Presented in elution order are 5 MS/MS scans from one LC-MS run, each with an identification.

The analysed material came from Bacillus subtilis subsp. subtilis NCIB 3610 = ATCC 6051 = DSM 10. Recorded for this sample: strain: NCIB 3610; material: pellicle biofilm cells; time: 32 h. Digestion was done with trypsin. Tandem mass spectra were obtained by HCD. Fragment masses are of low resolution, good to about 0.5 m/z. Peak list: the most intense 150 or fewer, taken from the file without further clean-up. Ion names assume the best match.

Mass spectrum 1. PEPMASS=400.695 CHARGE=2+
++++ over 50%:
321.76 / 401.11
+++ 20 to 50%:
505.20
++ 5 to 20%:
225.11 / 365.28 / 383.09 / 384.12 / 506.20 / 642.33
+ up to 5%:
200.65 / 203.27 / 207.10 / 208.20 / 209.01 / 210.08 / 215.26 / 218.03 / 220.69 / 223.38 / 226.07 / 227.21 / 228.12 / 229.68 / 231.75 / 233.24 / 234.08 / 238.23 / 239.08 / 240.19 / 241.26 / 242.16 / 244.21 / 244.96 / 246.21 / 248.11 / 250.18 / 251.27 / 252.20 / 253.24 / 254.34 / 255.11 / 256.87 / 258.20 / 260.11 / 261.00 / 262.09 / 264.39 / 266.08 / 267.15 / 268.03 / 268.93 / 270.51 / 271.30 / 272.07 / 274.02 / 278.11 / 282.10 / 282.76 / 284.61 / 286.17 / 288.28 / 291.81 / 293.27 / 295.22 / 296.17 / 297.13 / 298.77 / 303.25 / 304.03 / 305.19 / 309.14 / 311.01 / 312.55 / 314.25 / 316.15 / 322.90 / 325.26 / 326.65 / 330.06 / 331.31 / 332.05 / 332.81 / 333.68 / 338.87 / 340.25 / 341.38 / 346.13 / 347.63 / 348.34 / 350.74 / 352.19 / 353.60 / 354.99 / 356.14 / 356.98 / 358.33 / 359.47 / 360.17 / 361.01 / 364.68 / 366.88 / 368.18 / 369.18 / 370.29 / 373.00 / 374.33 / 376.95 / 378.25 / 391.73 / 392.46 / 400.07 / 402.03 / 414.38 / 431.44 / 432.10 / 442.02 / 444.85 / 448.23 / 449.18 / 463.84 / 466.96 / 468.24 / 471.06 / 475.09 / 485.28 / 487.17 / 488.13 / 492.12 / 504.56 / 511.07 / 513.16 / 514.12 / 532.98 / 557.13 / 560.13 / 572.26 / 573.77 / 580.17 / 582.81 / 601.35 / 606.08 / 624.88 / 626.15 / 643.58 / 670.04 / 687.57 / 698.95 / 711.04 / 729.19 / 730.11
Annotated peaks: 321.76 -> y5²⁺, 505.20 -> y4, 365.28 -> y6²⁺, 642.33 -> y5, 506.20 -> y4 13C, 356.14 -> y6-H2O²⁺, 448.23 -> y3, 278.11 -> b3-H2O, 296.17 -> b3, 288.28 -> y2, 449.18 -> y3 13C
Best candidate: ASHGC[+57.0215]IR
Estimated probability: 0.95
Molecular formula: C31H53N13O10S
Theoretical neutral mass: 799.3759 Da
Matched intensity: 37%
Bonds covered: 5 of 6
Protein's organism: Bacillus subtilis

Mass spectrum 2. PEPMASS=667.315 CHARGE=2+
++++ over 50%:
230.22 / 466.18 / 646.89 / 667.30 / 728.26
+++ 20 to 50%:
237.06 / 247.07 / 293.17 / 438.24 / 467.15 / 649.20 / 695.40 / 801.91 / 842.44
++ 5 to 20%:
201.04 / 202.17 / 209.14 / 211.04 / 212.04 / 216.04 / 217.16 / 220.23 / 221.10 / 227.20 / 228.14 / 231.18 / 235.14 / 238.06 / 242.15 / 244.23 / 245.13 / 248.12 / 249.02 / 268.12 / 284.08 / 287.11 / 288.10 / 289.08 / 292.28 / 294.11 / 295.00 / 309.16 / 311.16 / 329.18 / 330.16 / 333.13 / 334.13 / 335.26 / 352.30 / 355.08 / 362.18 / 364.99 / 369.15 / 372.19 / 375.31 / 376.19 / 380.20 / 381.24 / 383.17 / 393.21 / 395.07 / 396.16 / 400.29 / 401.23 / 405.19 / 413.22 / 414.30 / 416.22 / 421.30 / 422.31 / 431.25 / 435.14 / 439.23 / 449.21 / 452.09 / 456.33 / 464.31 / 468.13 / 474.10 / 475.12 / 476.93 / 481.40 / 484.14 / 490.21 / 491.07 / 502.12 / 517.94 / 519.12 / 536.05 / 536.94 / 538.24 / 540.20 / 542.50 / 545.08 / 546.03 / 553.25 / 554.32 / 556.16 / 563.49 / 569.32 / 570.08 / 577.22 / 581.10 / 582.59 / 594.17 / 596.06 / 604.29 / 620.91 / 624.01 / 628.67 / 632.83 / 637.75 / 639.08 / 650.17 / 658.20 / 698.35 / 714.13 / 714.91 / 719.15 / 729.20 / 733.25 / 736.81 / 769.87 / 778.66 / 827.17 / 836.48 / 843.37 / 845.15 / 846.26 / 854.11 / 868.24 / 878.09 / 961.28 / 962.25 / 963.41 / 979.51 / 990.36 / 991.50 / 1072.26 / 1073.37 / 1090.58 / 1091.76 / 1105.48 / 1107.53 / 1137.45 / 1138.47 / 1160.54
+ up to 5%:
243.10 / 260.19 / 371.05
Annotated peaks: 733.25 -> y6, 201.04 -> a2, 990.36 -> y9, 1105.48 -> y10, 604.29 -> y5, 376.19 -> y3, 991.50 -> y9 13C, 211.04 -> b2-H2O, 383.17 -> b4-H2O, 401.23 -> b4
Best candidate: EVDGSIELDNSR
Estimated probability: 0.90
Molecular formula: C53H88N16O24
Theoretical neutral mass: 1332.6157 Da
Matched intensity: 7%
Bonds covered: 6 of 11
Protein's organism: Bacillus subtilis

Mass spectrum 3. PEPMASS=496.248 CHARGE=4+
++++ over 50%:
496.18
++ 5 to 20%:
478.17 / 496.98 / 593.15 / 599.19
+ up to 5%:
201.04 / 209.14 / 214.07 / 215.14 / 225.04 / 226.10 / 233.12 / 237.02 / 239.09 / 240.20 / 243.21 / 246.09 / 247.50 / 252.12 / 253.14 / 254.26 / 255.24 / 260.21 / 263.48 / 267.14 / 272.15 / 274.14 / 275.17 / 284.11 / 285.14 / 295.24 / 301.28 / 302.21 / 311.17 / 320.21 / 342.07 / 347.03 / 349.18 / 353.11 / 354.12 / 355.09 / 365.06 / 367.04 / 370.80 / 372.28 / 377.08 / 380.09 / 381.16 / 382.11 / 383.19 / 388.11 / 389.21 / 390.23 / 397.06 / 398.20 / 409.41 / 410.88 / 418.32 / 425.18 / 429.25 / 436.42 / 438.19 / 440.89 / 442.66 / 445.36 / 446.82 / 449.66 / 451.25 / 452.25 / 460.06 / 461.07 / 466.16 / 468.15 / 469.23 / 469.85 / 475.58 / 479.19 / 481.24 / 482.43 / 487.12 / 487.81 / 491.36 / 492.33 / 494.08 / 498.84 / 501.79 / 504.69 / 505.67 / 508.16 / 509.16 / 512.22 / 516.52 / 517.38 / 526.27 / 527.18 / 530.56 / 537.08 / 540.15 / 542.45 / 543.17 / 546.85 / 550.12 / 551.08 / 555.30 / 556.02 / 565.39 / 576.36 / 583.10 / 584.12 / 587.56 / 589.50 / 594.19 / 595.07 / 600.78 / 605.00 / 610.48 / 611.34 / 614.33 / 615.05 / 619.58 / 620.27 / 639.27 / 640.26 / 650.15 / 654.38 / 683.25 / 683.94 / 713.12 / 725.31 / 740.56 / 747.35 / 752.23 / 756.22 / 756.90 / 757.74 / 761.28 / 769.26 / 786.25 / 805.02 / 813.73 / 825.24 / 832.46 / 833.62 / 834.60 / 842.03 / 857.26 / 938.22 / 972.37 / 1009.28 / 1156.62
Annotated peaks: 599.19 -> b10²⁺, 526.27 -> y4, 813.73 -> y13²⁺, 555.30 -> y9²⁺, 713.12 -> y11²⁺, 389.21 -> y3, 756.22 -> y12²⁺, 504.69 -> y12³⁺, 639.27 -> y5, 527.18 -> y4 13C, 275.17 -> y2, 390.23 -> y3 13C
Best candidate: GLWNSWEHDAFIHNKK
Estimated probability: 0.99
Molecular formula: C92H128N26O24
Theoretical neutral mass: 1980.9595 Da
Matched intensity: 12%
Bonds covered: 9 of 15
Protein's organism: Bacillus subtilis

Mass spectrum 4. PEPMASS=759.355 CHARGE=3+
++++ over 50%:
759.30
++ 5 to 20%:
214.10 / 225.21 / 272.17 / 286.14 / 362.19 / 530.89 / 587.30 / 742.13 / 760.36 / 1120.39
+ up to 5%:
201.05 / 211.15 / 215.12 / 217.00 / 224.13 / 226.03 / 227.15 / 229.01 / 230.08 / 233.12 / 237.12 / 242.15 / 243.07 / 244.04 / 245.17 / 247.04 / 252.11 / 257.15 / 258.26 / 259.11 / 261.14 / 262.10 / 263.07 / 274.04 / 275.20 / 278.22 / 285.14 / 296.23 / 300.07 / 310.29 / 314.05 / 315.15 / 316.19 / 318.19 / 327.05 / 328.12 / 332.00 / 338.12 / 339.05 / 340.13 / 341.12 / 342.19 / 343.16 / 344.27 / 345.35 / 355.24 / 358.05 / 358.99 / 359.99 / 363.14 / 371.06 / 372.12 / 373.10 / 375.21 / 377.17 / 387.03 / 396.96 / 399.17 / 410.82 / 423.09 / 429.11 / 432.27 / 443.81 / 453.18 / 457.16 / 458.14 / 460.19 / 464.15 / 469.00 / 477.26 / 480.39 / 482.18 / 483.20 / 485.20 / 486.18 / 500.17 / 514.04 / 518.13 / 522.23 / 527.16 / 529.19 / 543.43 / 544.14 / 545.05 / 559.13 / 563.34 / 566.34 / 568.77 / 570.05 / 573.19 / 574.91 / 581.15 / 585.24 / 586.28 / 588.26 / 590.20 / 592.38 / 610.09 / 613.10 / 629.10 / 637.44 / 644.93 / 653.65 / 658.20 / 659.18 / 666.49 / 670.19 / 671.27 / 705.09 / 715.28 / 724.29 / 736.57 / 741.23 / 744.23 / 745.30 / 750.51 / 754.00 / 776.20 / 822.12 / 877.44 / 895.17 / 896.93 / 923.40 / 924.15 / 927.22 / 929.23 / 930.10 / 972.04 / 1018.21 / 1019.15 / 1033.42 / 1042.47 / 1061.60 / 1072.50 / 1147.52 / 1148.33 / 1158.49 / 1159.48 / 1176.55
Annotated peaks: 362.19 -> y4, 214.10 -> a2, 530.89 -> y10²⁺, 776.20 -> y8, 923.40 -> y9, 705.09 -> y7, 486.18 -> b4, 610.09 -> y12²⁺, 666.49 -> y13²⁺, 242.15 -> b2, 590.20 -> y6, 477.26 -> y5, 363.14 -> y4 13C, 1018.21 -> y19²⁺, 224.13 -> b2-H2O, 1147.52 -> y11
Best candidate: QLDESDAWIASHFADIDGGTK
Estimated probability: 0.99
Molecular formula: C99H146N26O36
Theoretical neutral mass: 2275.0393 Da
Matched intensity: 11%
Bonds covered: 12 of 20
Protein's organism: Bacillus subtilis

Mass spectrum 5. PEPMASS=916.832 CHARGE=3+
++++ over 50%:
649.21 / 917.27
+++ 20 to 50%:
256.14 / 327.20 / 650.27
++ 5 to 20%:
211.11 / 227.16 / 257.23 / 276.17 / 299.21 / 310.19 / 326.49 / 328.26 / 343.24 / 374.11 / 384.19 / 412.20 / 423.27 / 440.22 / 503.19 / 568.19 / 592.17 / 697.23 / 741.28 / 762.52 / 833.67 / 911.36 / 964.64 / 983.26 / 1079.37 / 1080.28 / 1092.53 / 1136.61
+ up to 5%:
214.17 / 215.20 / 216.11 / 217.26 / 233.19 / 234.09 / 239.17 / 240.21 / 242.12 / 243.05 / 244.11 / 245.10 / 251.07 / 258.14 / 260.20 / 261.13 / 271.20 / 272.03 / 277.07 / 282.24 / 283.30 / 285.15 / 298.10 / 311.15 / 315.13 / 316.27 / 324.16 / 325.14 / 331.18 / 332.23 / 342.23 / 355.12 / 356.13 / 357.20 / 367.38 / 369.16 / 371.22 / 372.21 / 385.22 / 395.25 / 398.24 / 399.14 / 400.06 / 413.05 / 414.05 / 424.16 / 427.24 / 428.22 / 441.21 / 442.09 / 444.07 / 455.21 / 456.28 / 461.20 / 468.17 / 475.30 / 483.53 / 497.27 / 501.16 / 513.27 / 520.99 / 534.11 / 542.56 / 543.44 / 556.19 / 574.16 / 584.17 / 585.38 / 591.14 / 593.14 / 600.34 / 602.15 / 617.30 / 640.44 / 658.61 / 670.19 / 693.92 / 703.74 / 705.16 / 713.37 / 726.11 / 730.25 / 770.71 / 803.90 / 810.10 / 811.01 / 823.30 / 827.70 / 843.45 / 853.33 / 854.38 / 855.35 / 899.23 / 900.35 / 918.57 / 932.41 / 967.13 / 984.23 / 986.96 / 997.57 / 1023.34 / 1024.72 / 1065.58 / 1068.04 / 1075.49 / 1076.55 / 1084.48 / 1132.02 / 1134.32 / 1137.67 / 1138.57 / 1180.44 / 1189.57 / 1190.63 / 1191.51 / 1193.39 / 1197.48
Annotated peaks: 592.17 -> y5, 911.36 -> y7, 741.28 -> b7, 1084.48 -> b10, 1197.48 -> b11, 556.19 -> b5, 593.14 -> y5 13C, 1138.57 -> y9
Best candidate: RGQTLNALETLTQLALNRYPGQYK
Estimated probability: 0.99
Molecular formula: C121H198N36O37
Theoretical neutral mass: 2747.4719 Da
Matched intensity: 4%
Bonds covered: 7 of 23
Protein's organism: Bacillus subtilis